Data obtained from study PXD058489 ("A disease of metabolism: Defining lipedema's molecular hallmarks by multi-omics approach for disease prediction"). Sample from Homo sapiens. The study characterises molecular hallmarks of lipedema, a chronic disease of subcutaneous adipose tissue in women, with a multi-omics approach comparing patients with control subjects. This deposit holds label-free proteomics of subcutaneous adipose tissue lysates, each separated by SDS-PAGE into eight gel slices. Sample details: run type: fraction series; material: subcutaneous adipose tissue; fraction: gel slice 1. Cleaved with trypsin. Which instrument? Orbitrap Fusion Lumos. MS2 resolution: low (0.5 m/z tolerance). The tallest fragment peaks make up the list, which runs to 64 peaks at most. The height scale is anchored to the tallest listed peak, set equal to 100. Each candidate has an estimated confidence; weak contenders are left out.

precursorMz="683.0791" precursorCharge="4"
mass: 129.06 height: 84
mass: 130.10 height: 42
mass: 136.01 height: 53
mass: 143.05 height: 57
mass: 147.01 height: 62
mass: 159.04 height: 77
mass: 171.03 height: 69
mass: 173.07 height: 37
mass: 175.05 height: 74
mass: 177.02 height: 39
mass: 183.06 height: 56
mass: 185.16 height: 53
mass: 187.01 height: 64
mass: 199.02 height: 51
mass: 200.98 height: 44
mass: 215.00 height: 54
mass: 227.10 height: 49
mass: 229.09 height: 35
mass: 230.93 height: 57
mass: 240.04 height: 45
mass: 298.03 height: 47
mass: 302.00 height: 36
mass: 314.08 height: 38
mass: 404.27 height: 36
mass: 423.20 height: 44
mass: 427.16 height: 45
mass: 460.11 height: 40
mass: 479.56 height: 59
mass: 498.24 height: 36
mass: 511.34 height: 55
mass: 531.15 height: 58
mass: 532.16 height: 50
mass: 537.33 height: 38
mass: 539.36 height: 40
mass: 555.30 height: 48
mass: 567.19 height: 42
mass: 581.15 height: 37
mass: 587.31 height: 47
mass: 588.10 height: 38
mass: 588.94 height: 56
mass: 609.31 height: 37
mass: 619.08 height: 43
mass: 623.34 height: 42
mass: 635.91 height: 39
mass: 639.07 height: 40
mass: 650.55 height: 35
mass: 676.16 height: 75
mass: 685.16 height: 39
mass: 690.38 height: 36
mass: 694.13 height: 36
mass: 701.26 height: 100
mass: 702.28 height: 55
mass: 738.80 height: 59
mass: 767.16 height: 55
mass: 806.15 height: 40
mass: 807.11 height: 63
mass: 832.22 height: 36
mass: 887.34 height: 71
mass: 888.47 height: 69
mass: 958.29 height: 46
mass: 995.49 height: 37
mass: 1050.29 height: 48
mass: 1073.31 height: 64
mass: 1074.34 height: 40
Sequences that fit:
  EEIAHNMQSTLDDATDAWGIKVER (99%)
PTMs: none; Elemental formula: C115H181N33O42S; Monoisotopic mass: 2728.2763 Da; Share of listed intensity explained: 22%; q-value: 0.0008; From protein: Stomatin (STOM, P27105); Organism: Homo sapiens; Observed mass: 2728.287 Da; Residues the ladder does not order: E1-N6, M7-D12, D13-T15, G19-I20, K21-E23
Peak labels: 175.05: y1 | 531.15: y4 | 701.26: y6 | 887.34: y7 | 958.29: y8 | 1073.31: y9 | 694.13: b6 | 685.16: b12(2+) | 230.93: a2 | 159.04: immonium W | 702.28: y6 M+1 | 1074.34: y9 M+1